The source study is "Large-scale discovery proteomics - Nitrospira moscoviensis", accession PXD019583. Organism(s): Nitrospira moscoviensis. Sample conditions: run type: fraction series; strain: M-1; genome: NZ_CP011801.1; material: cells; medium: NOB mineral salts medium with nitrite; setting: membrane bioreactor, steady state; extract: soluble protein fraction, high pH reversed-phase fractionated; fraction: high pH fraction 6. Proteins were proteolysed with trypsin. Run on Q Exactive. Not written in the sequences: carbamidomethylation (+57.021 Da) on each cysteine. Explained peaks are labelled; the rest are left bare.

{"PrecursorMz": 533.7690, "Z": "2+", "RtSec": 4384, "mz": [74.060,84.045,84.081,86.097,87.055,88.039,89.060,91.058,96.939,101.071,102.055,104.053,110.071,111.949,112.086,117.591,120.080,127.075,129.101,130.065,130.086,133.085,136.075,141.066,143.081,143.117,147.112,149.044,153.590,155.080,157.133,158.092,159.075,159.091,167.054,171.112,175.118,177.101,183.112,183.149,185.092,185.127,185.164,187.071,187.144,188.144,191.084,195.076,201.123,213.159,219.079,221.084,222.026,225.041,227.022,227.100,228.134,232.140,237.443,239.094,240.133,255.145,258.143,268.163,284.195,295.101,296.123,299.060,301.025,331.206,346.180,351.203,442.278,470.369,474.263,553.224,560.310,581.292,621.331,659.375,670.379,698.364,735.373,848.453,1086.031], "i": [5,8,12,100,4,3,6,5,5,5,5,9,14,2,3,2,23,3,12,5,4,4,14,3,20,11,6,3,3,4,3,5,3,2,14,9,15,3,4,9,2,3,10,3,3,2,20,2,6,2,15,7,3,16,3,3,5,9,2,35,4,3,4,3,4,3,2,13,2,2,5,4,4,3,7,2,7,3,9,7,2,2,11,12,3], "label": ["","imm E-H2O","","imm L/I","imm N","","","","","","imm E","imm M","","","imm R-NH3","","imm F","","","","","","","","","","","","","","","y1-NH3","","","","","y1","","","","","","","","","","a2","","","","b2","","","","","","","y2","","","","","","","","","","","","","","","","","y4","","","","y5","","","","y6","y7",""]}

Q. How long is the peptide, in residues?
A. Its length is 9 residues.

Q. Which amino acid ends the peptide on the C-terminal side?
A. R, that is, arginine.

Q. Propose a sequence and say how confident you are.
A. SMLNFLEGR
ID confidence: 0.99

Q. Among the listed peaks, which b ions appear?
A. b2.

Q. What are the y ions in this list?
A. y1, y2, y4, y5, y6 and y7.